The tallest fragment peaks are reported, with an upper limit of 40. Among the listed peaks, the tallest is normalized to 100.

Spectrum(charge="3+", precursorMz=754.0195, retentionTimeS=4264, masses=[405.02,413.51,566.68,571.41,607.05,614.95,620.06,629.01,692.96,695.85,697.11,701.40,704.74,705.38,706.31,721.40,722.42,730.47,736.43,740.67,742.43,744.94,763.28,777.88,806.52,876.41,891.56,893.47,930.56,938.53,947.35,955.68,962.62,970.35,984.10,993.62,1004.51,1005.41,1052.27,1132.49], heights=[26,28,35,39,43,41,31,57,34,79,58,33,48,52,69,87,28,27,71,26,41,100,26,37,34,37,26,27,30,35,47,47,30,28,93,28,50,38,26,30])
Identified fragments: no ion series assigned
Top hit: none found

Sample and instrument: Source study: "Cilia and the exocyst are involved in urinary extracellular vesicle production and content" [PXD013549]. Sample origin: Canis lupus familiaris. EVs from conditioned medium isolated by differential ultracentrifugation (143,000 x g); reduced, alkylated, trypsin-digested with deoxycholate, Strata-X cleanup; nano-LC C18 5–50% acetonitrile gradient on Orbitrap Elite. Experimental condition: strain: MDCK; material: extracellular vesicles from conditioned medium; medium: MEM with 5% exosome-depleted FBS; extract: ultracentrifugation pellet, tryptic digest. The protease used was trypsin. Mass spectrometer used: LTQ Orbitrap Elite. Fragment m/z values are accurate only to about 0.5.